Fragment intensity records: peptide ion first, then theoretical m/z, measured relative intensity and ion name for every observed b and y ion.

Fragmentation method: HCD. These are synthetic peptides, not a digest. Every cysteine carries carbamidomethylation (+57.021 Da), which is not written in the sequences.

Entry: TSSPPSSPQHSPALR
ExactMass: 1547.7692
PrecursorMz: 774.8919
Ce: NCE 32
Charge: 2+
Mz: [637.336, 905.495, 992.527, 288.203, 680.852, 1176.612, 1079.559, 588.810, 373.172, 276.119, 456.293, 470.225, 557.257, 359.240, 543.325, 644.289, 680.384, 175.119, 1273.665, 453.251, 189.087, 496.767, 540.283, 724.368, 808.442, 1093.491, 1360.697]
h: [999, 500, 370, 210, 180, 160, 150, 140, 130, 90, 80, 80, 80, 70, 70, 70, 70, 60, 50, 30, 20, 20, 20, 20, 20, 20, 10]
ann: ["y12^2+", "y8", "y9", "y2", "y13^2+", "y11", "y10", "y11^2+", "b4", "b3", "y4", "b5", "b6", "y3", "y5", "b7", "y6", "y1", "y12", "y8^2+", "b2", "y9^2+", "y10^2+", "y14^2+", "y7", "b11", "y13"]

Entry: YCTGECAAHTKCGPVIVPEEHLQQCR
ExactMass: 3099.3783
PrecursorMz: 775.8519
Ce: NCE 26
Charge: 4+
Mz: [926.435, 1196.548, 598.777, 324.101, 892.753, 591.267, 648.312, 830.732, 704.351, 831.425, 485.730, 777.388, 802.914, 1295.616, 911.440, 952.926, 979.779, 841.410, 873.746, 421.208, 730.030, 425.149, 684.344, 704.854, 754.388, 463.208, 720.279, 903.392, 799.686, 970.452, 975.488, 1094.541, 635.620, 650.661, 753.709, 1026.012, 1065.974, 175.119, 335.150, 535.612, 748.789, 846.850, 880.066, 1099.495, 1151.424, 1408.700, 576.216, 611.213, 640.263, 1050.377, 1130.060, 1279.519]
h: [999, 769, 559, 549, 370, 170, 170, 170, 160, 160, 140, 130, 130, 130, 110, 100, 100, 90, 90, 80, 80, 70, 70, 70, 70, 60, 60, 60, 50, 50, 50, 50, 40, 40, 40, 40, 40, 30, 30, 30, 30, 30, 30, 30, 30, 30, 20, 20, 20, 20, 20, 20]
ann: ["y24^3+", "y9", "y9^2+", "b2", "y23^3+", "y4", "y10^2+", "y21^3+", "y5", "y14^2+", "y7^2+", "y20^3+", "y13^2+", "y10", "y15^2+", "b17^2+", "y25^3+", "y6", "y22^3+", "y6^2+", "y18^3+", "b3", "y17^3+", "y11^2+", "y12^2+", "y3", "b12^2+", "b16^2+", "b21^3+", "y7", "y16^2+", "y18^2+", "b17^3+", "y16^3+", "y19^3+", "y17^2+", "b19^2+", "y1", "y2", "y13^3+", "b13^2+", "b15^2+", "b23^3+", "y8", "b10", "y11", "b10^2+", "b5", "b11^2+", "b9", "y19^2+", "b11"]

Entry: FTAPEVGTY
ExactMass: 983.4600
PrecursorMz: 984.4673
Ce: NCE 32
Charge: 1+
Mz: [665.314, 283.129, 439.219, 546.256, 182.081, 320.160, 736.351, 340.150, 645.324, 249.123, 417.213, 702.346, 568.261, 803.393]
h: [999, 320, 270, 220, 120, 120, 120, 100, 90, 80, 70, 40, 30, 10]
ann: ["y6", "y2", "y4", "b5", "y1", "b3", "y7", "y3", "b6", "b2", "b4", "b7", "y5", "b8"]

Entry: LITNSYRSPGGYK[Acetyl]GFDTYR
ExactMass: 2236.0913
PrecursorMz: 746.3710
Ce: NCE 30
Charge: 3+
Mz: [1005.969, 758.347, 227.175, 439.230, 955.445, 898.424, 928.452, 854.908, 175.119, 554.257, 328.223, 773.376, 464.730, 701.325, 651.809, 899.942, 1062.511, 1302.611, 1146.590, 1309.654, 338.182, 935.495, 1148.537, 1205.559, 1389.643, 546.261]
h: [999, 490, 370, 300, 270, 170, 140, 130, 90, 90, 70, 70, 60, 60, 50, 50, 50, 50, 40, 30, 20, 20, 20, 20, 20, 10]
ann: ["y17^2+", "y6", "b2", "y3", "y16^2+", "y15^2+", "y7", "y14^2+", "y1", "y4", "b3", "y13^2+", "y7^2+", "y5", "y11^2+", "b16^2+", "y18^2+", "y11", "b11", "b12", "y2", "b8", "y9", "y10", "y12", "y8^2+"]

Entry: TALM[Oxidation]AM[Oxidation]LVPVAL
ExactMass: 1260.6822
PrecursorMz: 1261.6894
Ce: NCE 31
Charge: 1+
Mz: [651.284, 764.368, 863.437, 504.249, 433.212, 399.260, 286.176, 498.329]
h: [999, 829, 579, 420, 410, 300, 230, 110]
ann: ["b6", "b7", "b8", "b5", "b4", "y4", "b3", "y5"]

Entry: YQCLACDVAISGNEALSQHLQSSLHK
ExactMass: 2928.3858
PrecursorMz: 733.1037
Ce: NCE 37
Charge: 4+
Mz: [911.339, 868.440, 1164.612, 452.160, 636.281, 284.172, 292.129, 949.521, 565.244, 812.462, 571.320, 699.378, 674.870, 639.352, 147.113, 824.924, 1277.696, 924.982, 582.810, 1081.444, 1348.733, 739.392, 960.500, 484.288, 1077.580, 1010.407, 475.264, 397.256, 796.413, 796.312, 1477.776]
h: [999, 779, 769, 739, 709, 689, 639, 599, 579, 450, 400, 330, 320, 310, 280, 280, 270, 240, 210, 210, 190, 180, 180, 170, 150, 140, 110, 100, 100, 80, 50]
ann: ["b7", "y16^2+", "y10", "b3", "b5", "y2", "b2", "y8", "b4", "y7", "y5", "y6", "y12^2+", "y11^2+", "y1", "y15^2+", "y11", "y17^2+", "y10^2+", "b9", "y12", "y13^2+", "y18^2+", "y4", "y9", "b8", "y8^2+", "y3", "y14^2+", "b6", "y13"]

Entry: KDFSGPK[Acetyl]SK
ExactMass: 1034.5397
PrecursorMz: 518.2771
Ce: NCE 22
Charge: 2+
Mz: [907.452, 792.425, 645.357, 244.129, 558.325, 889.441, 234.145, 802.409, 147.113, 501.303, 391.198, 478.230]
h: [999, 430, 190, 180, 130, 120, 110, 110, 90, 40, 30, 30]
ann: ["y8", "y7", "y6", "b2", "y5", "b8", "y2", "b7", "y1", "y4", "b3", "b4"]

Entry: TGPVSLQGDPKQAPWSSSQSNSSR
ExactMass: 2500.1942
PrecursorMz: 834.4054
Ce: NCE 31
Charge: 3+
Mz: [823.898, 1222.545, 939.413, 1293.582, 852.381, 1074.009, 256.129, 1125.492, 611.776, 765.349, 550.258, 1421.640, 355.198, 855.421, 678.317, 442.230, 825.418, 175.119, 555.314, 1123.543, 1279.664, 1646.788, 159.076, 775.371, 909.922, 973.951, 1030.493, 349.183, 463.226, 262.151, 683.372, 711.324, 1200.581]
h: [999, 989, 500, 380, 300, 200, 190, 190, 180, 170, 150, 140, 110, 100, 80, 70, 70, 60, 60, 60, 60, 60, 50, 50, 50, 50, 50, 40, 40, 30, 30, 20, 20]
ann: ["y15^2+", "y11", "y9", "y12", "y8", "y20^2+", "b3", "y10", "y11^2+", "y7", "y5", "y13", "b4", "b9", "y6", "b5", "b16^2+", "y1", "b6", "y21^2+", "b13", "y15", "b2", "y14^2+", "y17^2+", "y18^2+", "y19^2+", "y3", "y4", "y2", "b7", "y13^2+", "y23^2+"]

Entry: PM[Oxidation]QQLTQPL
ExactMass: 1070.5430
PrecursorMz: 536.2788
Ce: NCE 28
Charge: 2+
Mz: [229.155, 843.403, 501.213, 614.297, 132.102, 373.154, 715.344, 245.095]
h: [999, 250, 150, 140, 60, 60, 40, 20]
ann: ["y2", "b7", "b4", "b5", "y1", "b3", "b6", "b2"]

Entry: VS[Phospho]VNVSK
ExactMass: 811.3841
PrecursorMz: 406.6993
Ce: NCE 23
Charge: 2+
Mz: [713.323, 546.325, 447.256, 234.145, 267.074, 147.113, 333.213, 480.185, 579.254, 666.286]
h: [999, 539, 420, 320, 230, 150, 140, 50, 30, 10]
ann: ["y6", "y5", "y4", "y2", "b2", "y1", "y3", "b4", "b5", "b6"]